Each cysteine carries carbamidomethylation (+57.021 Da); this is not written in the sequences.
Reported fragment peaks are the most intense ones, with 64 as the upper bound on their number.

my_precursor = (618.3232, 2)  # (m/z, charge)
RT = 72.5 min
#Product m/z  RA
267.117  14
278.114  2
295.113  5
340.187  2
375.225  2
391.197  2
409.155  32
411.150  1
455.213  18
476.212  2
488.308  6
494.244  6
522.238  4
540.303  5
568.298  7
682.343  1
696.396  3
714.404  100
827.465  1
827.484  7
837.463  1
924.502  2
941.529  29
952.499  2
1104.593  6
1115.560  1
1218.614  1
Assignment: MYNIPELDIK, 0.99
Modified residues: none
Elemental formula: C56H90N12O17S
Precursor mass error: +4.1 ppm
Share of listed intensity explained: 94%
Cleavages seen: 6 of 9
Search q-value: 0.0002
Peak assignments:
714.40	y6
409.16	b3
941.53	y8
455.21	internal PELD
267.12	a2
827.48	y7
568.30	internal PELDI
1104.59	y9
488.31	y4
494.24	a4
295.11	b2
522.24	b4
696.40	y6-H2O
375.23	y3
278.11	internal YN
340.19	internal IPE
924.50	y8-NH3
391.20	internal YNI

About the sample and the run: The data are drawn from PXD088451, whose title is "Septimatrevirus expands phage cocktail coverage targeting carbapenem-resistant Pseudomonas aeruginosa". Peptides were produced with trypsin as the protease. The mass spectrometer used for acquisition was timsTOF HT.